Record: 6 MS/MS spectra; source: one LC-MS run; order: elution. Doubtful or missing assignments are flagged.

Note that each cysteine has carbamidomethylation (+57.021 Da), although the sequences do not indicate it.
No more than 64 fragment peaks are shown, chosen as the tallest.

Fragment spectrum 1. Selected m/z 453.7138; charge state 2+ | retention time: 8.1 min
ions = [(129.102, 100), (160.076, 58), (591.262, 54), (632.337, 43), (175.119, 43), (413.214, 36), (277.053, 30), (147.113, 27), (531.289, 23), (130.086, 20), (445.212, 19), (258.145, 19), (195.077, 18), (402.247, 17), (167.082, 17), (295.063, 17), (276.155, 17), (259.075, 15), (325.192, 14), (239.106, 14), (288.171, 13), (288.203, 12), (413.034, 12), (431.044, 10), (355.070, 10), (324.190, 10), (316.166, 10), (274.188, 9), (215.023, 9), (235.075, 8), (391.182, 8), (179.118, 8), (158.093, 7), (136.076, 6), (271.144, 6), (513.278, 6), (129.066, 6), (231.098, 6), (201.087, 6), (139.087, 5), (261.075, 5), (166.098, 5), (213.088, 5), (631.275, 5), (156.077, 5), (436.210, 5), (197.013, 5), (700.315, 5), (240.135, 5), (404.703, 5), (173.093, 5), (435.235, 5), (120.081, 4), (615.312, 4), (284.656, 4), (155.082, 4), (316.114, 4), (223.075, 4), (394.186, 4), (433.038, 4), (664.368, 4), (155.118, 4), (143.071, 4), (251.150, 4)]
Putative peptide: [-17.0265]-QKFEDEK (tentative, 50%) or anything else (tentative, 50%)
Marked peaks:
| m/z | ion |
|---|---|
| 120.08 | Imm-F |
| 129.10 | y1-H2O |
| 130.09 | y1-NH3 |
| 147.11 | y1 |
| 240.14 | b2 |
| 258.15 | y2-H2O |
| 276.16 | y2 |
| 391.18 | y3 |
| 631.28 | b5 |

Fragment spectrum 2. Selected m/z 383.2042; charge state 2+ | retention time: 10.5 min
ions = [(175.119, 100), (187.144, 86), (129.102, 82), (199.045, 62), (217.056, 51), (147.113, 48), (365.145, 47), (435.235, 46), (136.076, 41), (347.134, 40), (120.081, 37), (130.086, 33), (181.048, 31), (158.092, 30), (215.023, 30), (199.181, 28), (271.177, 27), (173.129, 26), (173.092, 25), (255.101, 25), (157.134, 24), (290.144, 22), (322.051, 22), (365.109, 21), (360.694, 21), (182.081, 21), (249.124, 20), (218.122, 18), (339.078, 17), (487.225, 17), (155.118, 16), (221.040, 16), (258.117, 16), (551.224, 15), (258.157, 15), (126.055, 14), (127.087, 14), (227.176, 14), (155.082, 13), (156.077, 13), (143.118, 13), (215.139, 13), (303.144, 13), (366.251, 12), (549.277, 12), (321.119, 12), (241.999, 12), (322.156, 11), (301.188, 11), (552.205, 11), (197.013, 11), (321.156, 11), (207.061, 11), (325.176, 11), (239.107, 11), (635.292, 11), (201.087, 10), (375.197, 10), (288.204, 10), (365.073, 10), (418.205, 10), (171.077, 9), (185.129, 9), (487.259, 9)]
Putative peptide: none found

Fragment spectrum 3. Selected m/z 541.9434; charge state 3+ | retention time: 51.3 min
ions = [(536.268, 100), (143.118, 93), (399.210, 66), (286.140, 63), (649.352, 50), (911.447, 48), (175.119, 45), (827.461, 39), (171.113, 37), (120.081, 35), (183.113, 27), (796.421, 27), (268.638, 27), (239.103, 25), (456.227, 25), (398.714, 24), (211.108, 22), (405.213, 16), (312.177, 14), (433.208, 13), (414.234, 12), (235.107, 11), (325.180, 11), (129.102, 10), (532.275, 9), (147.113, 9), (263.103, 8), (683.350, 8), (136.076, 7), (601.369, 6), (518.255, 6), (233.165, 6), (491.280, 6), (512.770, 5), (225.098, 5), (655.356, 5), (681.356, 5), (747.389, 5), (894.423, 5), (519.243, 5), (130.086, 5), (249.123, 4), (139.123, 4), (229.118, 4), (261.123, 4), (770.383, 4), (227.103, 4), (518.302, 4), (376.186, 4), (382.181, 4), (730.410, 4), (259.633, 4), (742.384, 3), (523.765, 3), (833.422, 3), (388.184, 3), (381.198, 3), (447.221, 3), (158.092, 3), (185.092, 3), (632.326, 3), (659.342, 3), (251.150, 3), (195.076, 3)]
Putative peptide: unknown
A peptide near this m/z would explain some peaks: GLDFLHSHR, charge 2, m/z 541.28; its peaks: b2 171.11, y1 175.12, b3 286.14, y2 312.18, y3 399.21, b4 433.21, y4 536.27, y5 649.35, b6 683.35, b7 770.38, y6 796.42, y7 911.45

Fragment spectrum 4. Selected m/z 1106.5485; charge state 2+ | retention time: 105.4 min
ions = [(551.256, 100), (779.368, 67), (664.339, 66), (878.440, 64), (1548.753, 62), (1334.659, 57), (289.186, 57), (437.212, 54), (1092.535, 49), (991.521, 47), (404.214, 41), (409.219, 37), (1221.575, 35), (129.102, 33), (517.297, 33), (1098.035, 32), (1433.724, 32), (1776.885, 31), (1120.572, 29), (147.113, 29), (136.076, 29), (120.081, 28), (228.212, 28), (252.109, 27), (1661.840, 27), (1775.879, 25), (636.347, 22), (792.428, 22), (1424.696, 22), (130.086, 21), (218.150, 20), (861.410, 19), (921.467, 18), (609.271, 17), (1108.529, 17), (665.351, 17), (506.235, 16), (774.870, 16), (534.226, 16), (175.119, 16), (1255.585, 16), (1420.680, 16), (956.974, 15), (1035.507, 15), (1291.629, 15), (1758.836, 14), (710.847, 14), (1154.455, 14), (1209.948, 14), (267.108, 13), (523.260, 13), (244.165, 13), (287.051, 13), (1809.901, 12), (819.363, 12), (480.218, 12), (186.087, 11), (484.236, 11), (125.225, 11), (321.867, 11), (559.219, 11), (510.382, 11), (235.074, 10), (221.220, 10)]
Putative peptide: unidentified

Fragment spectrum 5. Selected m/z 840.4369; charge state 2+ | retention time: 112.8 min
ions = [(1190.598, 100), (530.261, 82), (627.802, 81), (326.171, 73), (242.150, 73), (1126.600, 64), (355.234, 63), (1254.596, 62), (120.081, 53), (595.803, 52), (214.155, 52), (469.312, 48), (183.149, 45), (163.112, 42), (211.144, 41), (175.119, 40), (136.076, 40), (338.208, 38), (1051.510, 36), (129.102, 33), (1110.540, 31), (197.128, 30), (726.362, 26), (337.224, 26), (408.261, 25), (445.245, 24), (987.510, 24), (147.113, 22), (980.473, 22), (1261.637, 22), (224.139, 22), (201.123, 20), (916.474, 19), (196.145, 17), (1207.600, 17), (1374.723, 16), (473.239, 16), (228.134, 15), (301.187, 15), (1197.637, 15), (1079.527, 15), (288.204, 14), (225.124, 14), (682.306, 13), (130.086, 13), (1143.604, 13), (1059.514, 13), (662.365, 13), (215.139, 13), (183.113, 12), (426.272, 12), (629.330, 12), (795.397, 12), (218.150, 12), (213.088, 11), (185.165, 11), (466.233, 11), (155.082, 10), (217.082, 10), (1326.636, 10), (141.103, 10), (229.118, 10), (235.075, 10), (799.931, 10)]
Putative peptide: QLLAPGNM[+15.9949]LGSFM[+15.9949]IR (fairly confident, 90%)
Error: +3.4 ppm
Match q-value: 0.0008
Protein match: Tyrosine-protein kinase HCK (HCK, P08631)
Position in protein: 157-171
Organism: Homo sapiens
Order taken from the database: Q1-L2, P5-L9, G10-M13
Marked peaks:
| m/z | ion |
|---|---|
| 120.08 | Imm-F |
| 175.12 | y1 |
| 214.16 | a2 |
| 224.14 | b2-H2O |
| 225.12 | b2-NH3 |
| 242.15 | b2 |
| 288.20 | y2 |
| 337.22 | b3-H2O |
| 338.21 | b3-NH3 |
| 355.23 | b3 |
| 408.26 | b4-H2O |
| 426.27 | b4 |
| 595.80 | y11-CH4SO++ |
| 627.80 | y11++ |
| 662.37 | y6-CH4SO |
| 726.36 | y6 |
| 1190.60 | y11-CH4SO |
| 1254.60 | y11 |
| 1261.64 | y12-CH4SO |
| 1374.72 | y13-CH4SO |

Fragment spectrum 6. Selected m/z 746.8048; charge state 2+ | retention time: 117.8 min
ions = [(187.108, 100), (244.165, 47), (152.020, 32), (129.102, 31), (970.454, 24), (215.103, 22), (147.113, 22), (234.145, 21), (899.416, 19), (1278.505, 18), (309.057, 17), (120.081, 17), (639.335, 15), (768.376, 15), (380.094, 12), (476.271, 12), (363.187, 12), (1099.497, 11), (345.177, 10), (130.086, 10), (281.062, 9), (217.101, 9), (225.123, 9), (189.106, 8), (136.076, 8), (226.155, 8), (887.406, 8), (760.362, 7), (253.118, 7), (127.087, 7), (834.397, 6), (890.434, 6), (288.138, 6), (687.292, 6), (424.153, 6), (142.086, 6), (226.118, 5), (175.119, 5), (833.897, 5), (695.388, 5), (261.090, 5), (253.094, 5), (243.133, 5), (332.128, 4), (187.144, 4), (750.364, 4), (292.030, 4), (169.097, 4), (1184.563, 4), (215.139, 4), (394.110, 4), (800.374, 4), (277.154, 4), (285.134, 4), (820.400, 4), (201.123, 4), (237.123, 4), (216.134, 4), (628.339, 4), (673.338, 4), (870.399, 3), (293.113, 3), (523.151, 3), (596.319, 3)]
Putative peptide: none found

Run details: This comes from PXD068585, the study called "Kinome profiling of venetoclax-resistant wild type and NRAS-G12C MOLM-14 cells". Sample from Homo sapiens. The study asks how acute myeloid leukemia cells become resistant to venetoclax and gilteritinib, with RAS pathway stimulation as the suspected cause. Kinome profiling by multiplexed kinase inhibitor bead enrichment compared MOLM-14 cells with wild type or G12C-mutant NRAS, either treatment-naive or venetoclax resistant. Sample conditions: strain: MOLM-14; material: cells; genotype: NRAS G12C; extract: multiplexed kinase inhibitor bead enrichment. Protein cleavage by trypsin. How were the spectra acquired? On Q Exactive HF, using HCD.